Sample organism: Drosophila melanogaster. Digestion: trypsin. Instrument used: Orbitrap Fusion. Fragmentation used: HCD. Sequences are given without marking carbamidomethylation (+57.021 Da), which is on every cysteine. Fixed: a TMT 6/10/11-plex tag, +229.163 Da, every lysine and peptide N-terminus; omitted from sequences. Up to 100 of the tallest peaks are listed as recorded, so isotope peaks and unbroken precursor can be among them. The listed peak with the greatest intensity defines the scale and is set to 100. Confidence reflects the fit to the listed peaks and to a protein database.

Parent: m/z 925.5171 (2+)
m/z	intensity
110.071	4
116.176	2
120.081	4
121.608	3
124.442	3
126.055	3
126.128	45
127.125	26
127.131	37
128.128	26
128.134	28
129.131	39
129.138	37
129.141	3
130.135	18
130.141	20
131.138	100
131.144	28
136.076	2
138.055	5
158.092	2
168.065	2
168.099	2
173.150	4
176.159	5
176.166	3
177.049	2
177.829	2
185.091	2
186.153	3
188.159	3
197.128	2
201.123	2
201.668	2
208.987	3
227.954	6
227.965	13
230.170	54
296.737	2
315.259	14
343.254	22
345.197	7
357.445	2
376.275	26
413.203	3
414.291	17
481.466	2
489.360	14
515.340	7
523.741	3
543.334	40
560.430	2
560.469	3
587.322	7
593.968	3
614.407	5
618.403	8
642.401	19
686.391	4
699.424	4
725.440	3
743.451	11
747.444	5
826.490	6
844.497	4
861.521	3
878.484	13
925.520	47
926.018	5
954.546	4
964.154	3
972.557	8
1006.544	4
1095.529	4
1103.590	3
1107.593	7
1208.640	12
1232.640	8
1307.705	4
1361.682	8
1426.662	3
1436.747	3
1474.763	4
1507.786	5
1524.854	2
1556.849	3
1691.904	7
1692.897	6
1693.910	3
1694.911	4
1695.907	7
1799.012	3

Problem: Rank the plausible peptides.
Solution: LAEVTTQMQ[+0.9840]EIK (99%)

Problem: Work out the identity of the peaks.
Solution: 126.128 -> reporter | 127.125 -> reporter | 127.131 -> reporter | 128.128 -> reporter | 128.134 -> reporter | 129.131 -> reporter | 129.138 -> reporter | 129.141 -> reporter | 130.135 -> reporter | 130.141 -> reporter | 131.138 -> reporter | 131.144 -> reporter | 201.123 -> int(VT) | 230.170 -> tag ion | 315.259 -> a1 | 343.254 -> b1 | 376.275 -> y1 | 414.291 -> b2 | 489.360 -> y2 | 515.340 -> a3 | 543.334 -> b3 | 614.407 -> a4 | 618.403 -> y3 | 642.401 -> b4 | 725.440 -> b5-18 | 743.451 -> b5 | 747.444 -> y4 | 826.490 -> b6-18 | 844.497 -> b6 | 878.484 -> y5 | 925.520 -> prec(2+) | 926.018 -> prec(2+) 13C | 954.546 -> b7-18 | 972.557 -> b7 | 1006.544 -> y6 | 1103.590 -> b8 | 1107.593 -> y7 | 1208.640 -> y8 | 1232.640 -> b9 | 1307.705 -> y9 | 1361.682 -> b10 | 1436.747 -> y10 | 1474.763 -> b11 | 1507.786 -> y11

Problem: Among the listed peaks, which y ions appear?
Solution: y1, y2, y3, y4, y5, y6, y7, y8, y9, y10 and y11.

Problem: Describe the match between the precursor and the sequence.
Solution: Theoretical m/z 925.5209; mass error -4.1 ppm.

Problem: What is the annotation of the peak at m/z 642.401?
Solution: Assignment for m/z 642.401: b4, i.e. the first 4 residues (LAEV), charge 1+.

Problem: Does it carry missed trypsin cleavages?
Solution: None were missed.